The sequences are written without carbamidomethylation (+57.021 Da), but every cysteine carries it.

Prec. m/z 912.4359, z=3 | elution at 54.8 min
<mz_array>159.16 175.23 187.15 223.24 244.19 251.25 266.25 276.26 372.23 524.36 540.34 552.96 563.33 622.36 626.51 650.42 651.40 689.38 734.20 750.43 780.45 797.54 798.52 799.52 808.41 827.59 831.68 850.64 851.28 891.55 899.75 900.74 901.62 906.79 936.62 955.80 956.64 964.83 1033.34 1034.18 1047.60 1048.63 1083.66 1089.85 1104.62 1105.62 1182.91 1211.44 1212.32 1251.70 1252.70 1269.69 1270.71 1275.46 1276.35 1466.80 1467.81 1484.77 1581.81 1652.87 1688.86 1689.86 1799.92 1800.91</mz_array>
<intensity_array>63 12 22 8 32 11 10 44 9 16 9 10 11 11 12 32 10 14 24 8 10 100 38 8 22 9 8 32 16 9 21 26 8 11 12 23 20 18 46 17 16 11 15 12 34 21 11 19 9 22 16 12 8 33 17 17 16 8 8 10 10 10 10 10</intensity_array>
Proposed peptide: SVGAGGEIHQFADSQFGHIFSSAETR 99%
Mods: none | Error: +4.5 ppm | Explained intensity: 83% | Backbone bonds with an ion: 19 of 25 | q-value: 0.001 | Source protein: Acetyl-CoA carboxylase, putative (Tb08.10K10.720, Q57YR7) | Residues: 449-474
Assigned peaks:
  797.54 y7
  159.16 a2
  1033.34 y18(2+)
  276.26 y2
  798.52 y7 M+1
  1104.62 y10
  1275.46 y24(2+)
  244.19 b3
  650.42 y6
  850.64 y24(3+)
  900.74 y16(2+)
  734.20 y13(2+) or b15-H2O(2+)
  187.15 b2
  808.41 b9
  1251.70 y11
  1105.62 y10 M+1
  1211.44 y22(2+)
  964.83 y17(2+)
  1466.80 y13
  1047.60 y9
  1467.81 y13 M+1
  1252.70 y11 M+1
  524.36 y9(2+)
  1083.66 b11
  689.38 y18(3+)
  626.51 y11(2+) or b13-H2O(2+)
  1269.69 b13
  175.23 y1
  1089.85 y19(2+)
  936.62 b10
  563.33 y5
  906.79 prec-H2O(3+)
  1048.63 y9 M+1
  1182.91 y21(2+)
  552.96 y10(2+)
  1688.86 b17
  1800.91 y16 M+1
  1799.92 y16
  1689.86 b17 M+1
  1652.87 y15
  651.40 y6 M+1
  780.45 y7-NH3 or a9
  540.34 b7-H2O
  891.55 y16-H2O(2+)
  372.23 b5
  1581.81 y14
  831.68 y23(3+)
  1270.71 b13 M+1
  1484.77 b15

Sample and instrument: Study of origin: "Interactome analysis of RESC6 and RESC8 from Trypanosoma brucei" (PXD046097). The sample was prepared from Trypanosoma brucei. Biotin labelling (100 µM, 20 min), mitochondrial isolation, streptavidin bead pulldown, SDS-aided on-bead precipitation and trypsin digestion; nano-LC on a 65 cm CSH C18 column, Orbitrap Fusion Lumos, DDA with HCD and ion trap MS2. Sample details: strain: procyclic form 29-13; material: mitochondrial extract; extract: streptavidin pulldown of biotinylated proteins; genotype: parental (no TurboID). Cleaved with trypsin. The measurements used Orbitrap Fusion Lumos as the mass spectrometer and HCD for fragmentation. Low-resolution MS/MS; allow 0.5 m/z on fragment masses.